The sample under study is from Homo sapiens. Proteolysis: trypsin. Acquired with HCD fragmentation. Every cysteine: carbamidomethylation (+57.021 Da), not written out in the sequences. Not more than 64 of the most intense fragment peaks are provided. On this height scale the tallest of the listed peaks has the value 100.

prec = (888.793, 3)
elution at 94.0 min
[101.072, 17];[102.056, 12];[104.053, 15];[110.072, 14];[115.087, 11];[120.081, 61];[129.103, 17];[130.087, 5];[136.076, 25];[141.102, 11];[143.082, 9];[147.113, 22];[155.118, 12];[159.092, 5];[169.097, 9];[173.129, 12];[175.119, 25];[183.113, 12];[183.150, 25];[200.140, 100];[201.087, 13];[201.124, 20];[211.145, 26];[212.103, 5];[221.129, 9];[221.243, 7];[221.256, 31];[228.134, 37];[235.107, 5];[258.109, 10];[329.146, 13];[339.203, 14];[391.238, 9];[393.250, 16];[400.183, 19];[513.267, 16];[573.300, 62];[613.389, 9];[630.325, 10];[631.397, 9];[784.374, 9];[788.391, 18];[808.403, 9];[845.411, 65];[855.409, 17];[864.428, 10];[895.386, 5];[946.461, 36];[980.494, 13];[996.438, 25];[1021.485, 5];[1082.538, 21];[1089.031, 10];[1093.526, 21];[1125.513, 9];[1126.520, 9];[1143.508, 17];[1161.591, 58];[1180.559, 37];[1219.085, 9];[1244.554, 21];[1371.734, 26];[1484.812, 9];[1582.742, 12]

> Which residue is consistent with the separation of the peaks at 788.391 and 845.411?
The gap comes to 57.020. The residue that fits is glycine (G), residue mass 57.021.

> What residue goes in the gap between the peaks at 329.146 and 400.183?
Spacing 71.037 -> alanine (A), residue mass 71.037.

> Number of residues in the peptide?
25 residues in total.

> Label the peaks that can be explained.
175.119 [y1 +R], 573.300 [y5], 788.391 [y7 +SQ], 845.411 [y8 +G], 946.461 [y9 +T], 1093.526 [y10 +F], 1180.559 [y11 +S], 143.082 [b1 +(carb)-V], 329.146 [b3 +GE], 400.183 [b4 +A], 513.267 [b5 +L], 1161.591 [b11], 1371.734 [b13 +PL], 1484.812 [b14 +I], 115.087 [a1], 173.129 [IS-CO internal], 183.113 [IS-H2O internal], 183.150 [PL-CO internal], 201.087 [EA internal], 201.124 [IS internal], 211.145 [PL internal], 235.107 [SF internal], 258.109 [GEA internal], 101.072 [imm(Q)], 102.056 [imm(E)], 110.072 [imm(H)], 120.081 [imm(F)]

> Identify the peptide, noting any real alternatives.
(carb)-VGEALVSHPEVPLISFTGSQPTAER
Chance of being right: 99%
Another precursor seems to contribute: NITNNGIHFAPLQTFTDEEMMIK/3 at m/z 888.77, with 147.113 [y1], 228.134 [b2], 391.238 [y3], 864.428 [b8], 895.386 [y7], 996.438 [y8], 1082.538 [b10], 1143.508 [y9], 1244.554 [y10], 1582.742 [y13]